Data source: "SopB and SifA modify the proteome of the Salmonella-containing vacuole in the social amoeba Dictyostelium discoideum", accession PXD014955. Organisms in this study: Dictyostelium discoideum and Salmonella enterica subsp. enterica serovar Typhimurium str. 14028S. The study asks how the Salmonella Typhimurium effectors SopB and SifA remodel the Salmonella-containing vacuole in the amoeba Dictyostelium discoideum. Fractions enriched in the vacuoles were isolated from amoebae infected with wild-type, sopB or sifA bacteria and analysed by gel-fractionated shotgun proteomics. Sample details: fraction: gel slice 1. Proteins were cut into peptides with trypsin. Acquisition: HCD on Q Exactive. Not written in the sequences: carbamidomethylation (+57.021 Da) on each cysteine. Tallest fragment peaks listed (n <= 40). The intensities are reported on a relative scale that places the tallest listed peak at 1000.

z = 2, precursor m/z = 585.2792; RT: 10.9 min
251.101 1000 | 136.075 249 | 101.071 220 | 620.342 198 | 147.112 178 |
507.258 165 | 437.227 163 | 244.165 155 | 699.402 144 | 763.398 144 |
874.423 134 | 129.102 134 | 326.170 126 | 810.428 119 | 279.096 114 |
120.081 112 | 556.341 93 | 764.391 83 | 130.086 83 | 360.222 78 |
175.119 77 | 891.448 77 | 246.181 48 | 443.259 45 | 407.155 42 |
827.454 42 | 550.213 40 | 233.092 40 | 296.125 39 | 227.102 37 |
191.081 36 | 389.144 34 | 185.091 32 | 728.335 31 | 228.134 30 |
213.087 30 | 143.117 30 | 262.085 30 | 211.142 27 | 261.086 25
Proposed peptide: DYQE(+14.02)LM(+15.99)NVK 0.90
Elemental formula: C50H80N12O18S
Calculated mass: 1168.5434 Da
Precursor error: +0.4 ppm
Intensity explained: 78%
Bond coverage: 7 of 8
Residues the ladder does not order: D1-Y2
Fragment annotation:
251.101 1000 a(2) | 136.075 249 imm Y | 101.071 220 imm Q | 620.342 198 y(5) | 147.112 178 y(1) |
507.258 165 y(4) | 437.227 163 y(7)-H2O++ | 244.165 155 ? | 699.402 144 y(6)-CH4SO | 763.398 144 y(6) |
874.423 134 y(7)-NH3 | 129.102 134 y(1)-H2O | 326.170 126 ? | 810.428 119 ? | 279.096 114 b(2) |
120.081 112 ? | 556.341 93 y(5)-CH4SO | 764.391 83 ? | 130.086 83 y(1)-NH3 | 360.222 78 y(3) |
175.119 77 ? | 891.448 77 y(7) | 246.181 48 y(2) | 443.259 45 y(4)-CH4SO | 407.155 42 b(3) |
827.454 42 y(7)-CH4SO | 550.213 40 b(4) | 233.092 40 ? | 296.125 39 ? | 227.102 37 ? |
191.081 36 ? | 389.144 34 b(3)-H2O | 185.091 32 ? | 728.335 31 ? | 228.134 30 ? |
213.087 30 ? | 143.117 30 ? | 262.085 30 M(+15.99)N internal | 211.142 27 ? | 261.086 25 b(2)-H2O